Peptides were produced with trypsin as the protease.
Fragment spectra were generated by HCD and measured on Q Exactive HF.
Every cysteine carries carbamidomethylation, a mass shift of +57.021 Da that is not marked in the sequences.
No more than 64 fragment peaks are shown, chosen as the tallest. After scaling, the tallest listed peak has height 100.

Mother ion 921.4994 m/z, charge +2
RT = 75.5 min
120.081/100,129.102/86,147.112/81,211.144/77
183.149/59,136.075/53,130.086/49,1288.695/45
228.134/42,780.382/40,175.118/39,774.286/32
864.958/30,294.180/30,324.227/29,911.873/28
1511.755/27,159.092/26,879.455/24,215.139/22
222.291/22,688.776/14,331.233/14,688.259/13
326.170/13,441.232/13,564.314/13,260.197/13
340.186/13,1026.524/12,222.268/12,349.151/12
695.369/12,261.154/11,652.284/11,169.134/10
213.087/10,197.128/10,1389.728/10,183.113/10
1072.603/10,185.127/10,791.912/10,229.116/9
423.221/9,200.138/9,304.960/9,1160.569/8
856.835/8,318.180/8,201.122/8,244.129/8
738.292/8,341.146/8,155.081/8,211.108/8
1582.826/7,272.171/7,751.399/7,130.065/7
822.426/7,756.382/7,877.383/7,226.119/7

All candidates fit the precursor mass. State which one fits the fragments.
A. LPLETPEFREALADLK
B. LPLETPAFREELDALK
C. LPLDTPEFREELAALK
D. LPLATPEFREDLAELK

(B)

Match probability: 0.99
Identified fragments:
| m/z | ion |
|---|---|
| 120.081 | Imm-F |
| 129.102 | y1-H2O |
| 130.086 | y1-NH3 |
| 147.112 | y1 |
| 183.149 | a2 |
| 185.127 | internal AL |
| 201.122 | internal LD-CO |
| 211.144 | b2 |
| 229.116 | internal LD |
| 260.197 | y2 |
| 324.227 | b3 |
| 331.233 | y3 |
| 340.186 | internal PLE |
| 441.232 | internal PLET |
| 695.369 | y12++ |
| 756.382 | b13++ |
| 791.912 | b14++ |
| 864.958 | y15++ |
| 1288.695 | y11 |
| 1389.728 | y12 |
| 1511.755 | b13 |
| 1582.826 | b14 |